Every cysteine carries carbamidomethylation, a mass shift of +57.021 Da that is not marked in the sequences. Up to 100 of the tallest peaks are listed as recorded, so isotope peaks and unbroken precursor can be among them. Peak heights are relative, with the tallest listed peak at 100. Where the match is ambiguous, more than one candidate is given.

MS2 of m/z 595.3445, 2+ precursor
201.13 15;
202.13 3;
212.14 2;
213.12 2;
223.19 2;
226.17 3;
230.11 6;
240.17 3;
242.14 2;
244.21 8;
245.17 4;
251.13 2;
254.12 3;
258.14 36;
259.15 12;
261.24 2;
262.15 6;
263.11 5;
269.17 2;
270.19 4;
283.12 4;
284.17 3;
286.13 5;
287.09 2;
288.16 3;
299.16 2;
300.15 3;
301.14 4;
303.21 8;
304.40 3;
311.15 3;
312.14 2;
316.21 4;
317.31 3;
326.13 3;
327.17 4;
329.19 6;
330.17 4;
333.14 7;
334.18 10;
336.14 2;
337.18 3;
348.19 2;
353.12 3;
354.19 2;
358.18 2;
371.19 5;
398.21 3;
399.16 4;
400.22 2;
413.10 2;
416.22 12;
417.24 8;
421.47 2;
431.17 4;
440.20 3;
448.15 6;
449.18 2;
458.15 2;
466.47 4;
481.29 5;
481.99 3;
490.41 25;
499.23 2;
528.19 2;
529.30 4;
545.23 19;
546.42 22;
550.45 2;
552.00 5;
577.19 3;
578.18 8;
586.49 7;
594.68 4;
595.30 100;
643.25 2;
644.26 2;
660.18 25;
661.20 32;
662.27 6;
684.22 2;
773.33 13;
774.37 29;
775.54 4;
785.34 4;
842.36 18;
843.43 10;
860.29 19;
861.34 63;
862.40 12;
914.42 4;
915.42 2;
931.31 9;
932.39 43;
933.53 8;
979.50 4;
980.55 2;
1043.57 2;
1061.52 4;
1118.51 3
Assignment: KEAITVSNVTK
Estimated probability: 40%
Neutral mass: 1188.674 Da
Ion assignments:
861.34: y(8)+
932.39: y(9)+
1061.52: y(10)+
258.14: b(2)+
329.19: b(3)+
240.17: b(2)-H2O+
311.15: b(3)-H2O+
301.14: a(3)+
586.49: prec-H2O++
862.40: y(8)+ 13C
933.53: y(9)+ 13C

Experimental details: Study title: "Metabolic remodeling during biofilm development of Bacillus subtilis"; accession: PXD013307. The sample originates from Bacillus subtilis subsp. subtilis NCIB 3610 = ATCC 6051 = DSM 10. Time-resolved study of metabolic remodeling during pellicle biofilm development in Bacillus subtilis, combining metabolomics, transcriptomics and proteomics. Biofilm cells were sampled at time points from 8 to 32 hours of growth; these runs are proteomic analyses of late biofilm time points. Proteins were digested with trypsin. Fragmentation mode: HCD. Fragment tolerance: 0.5 m/z.